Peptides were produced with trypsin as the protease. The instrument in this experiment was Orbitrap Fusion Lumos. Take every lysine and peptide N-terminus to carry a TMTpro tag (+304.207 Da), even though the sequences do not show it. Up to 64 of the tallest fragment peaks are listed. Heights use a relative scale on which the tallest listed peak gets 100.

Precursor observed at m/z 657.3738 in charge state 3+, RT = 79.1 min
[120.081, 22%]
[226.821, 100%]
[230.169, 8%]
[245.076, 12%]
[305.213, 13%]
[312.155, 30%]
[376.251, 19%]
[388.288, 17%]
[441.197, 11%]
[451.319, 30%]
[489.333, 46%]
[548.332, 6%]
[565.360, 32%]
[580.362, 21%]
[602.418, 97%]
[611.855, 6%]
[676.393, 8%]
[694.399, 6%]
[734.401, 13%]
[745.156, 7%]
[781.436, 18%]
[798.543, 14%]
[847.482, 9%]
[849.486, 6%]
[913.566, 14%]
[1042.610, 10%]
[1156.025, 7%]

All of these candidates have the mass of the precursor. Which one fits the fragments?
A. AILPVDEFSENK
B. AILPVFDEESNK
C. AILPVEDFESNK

A. For the b and y ions, the match counts are 10 for A, 7 for B and 8 for C.

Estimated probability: 0.99
Annotation:
120.081 immonium F
245.076 DE internal
305.213 cleaved tag
312.155 PVD internal
376.251 b1
441.197 PVDE internal
451.319 y1
489.333 b2
548.332 y2-NH3
565.360 y2
602.418 b3
676.393 y3-H2O
694.399 y3
781.436 y4
798.543 b5
913.566 b6
1042.610 b7